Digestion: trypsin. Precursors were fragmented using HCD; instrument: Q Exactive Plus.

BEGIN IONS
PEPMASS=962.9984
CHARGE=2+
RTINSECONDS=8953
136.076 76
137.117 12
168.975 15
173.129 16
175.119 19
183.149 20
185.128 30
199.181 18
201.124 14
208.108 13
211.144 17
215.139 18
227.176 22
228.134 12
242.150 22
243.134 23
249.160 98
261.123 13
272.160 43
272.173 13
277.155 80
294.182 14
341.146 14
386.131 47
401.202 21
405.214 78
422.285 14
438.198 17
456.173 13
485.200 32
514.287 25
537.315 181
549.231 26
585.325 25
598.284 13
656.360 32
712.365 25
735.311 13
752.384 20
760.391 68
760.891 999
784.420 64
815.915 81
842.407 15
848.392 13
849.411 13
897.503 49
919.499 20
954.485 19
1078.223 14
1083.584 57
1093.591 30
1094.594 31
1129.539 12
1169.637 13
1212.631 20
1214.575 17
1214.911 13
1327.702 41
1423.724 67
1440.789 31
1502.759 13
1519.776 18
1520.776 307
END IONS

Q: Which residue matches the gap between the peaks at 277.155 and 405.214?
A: It works out to 128.059, which fits glutamine (Q) (residue mass 128.059).

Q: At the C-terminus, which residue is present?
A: Arginine, written R.

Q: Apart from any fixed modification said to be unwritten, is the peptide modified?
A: Yes. Present: a heavy SILAC label on R16.

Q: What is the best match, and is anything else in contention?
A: YLQPPNEWIQAALESR[Label:13C(6)15N(4)] - confident, 99%

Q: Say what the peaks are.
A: 136.08 imm. Y, 185.13 y_1, 215.14 int LE-CO, 242.15 int LQ, 243.13 int LE, 249.16 a_2, 272.16 y_2, 277.16 b_2, 341.15 int PNE, 401.20 y_3, 405.21 b_3, 438.20 int PPNE, 514.29 y_4, 585.33 y_5, 656.36 y_6, 712.37 y_12²⁺, 752.38 y_13-NH3²⁺, 760.89 y_13²⁺, 784.42 y_7, 815.92 y_14-H2O²⁺, 842.41 b_7, 897.50 y_8, 954.49 precursor-NH3²⁺, 1083.58 y_9, 1212.63 y_10, 1423.72 y_12, 1502.76 y_13-H2O, 1520.78 y_13

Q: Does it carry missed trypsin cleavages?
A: None present.

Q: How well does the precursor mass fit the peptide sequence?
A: Calculated m/z: 962.9932; error: +5.4 ppm.